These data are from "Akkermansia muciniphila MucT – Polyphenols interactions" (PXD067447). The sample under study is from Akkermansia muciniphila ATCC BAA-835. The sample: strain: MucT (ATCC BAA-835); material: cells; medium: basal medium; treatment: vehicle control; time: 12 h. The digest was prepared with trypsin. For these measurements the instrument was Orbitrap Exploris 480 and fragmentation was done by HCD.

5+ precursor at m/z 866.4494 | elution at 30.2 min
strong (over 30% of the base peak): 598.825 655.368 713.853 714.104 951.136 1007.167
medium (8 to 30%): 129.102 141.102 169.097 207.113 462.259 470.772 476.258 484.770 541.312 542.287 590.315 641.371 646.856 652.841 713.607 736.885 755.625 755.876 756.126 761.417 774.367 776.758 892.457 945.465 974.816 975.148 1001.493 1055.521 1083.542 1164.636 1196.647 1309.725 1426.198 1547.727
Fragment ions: y7 761.417, y8 +M 892.457, y9 +Y 1055.521, y13 1547.727, y13^2 774.367, y25^2 1426.198, y25^3 951.136, y26^3 +A 974.816, y27^3 +P 1007.167, b8^2 484.770, b9^2 +L 541.312, b10 +D 1196.647, b10^2 598.825, b11 +L 1309.725, b11^2 655.368, y1-H2O 129.102, b8-NH3^2 476.258, b10-NH3^2 590.315, b11-NH3^2 646.856, a2 207.113, PA-CO internal 141.102, PA internal 169.097, y26^3 13C 975.148
First choice: SFKHLNQLLDLPAPGGTHRIEVTQQPYTMYMSQKEAAK
Est. probability: 0.90
Modifications: none | Chemical formula: C192H303N53O57S2 | Monoisotopic mass: 4327.1882 Da | Explained intensity: 64% | Bond coverage: 10 of 37 | From protein: Trypsin-like protein serine protease typically periplasmic contain C-terminal PDZ domain-like protein (Amuc_0670, B2UPX2) | Residues: 473-510 | Organism: Akkermansia muciniphila | Observed mass: 4327.211 Da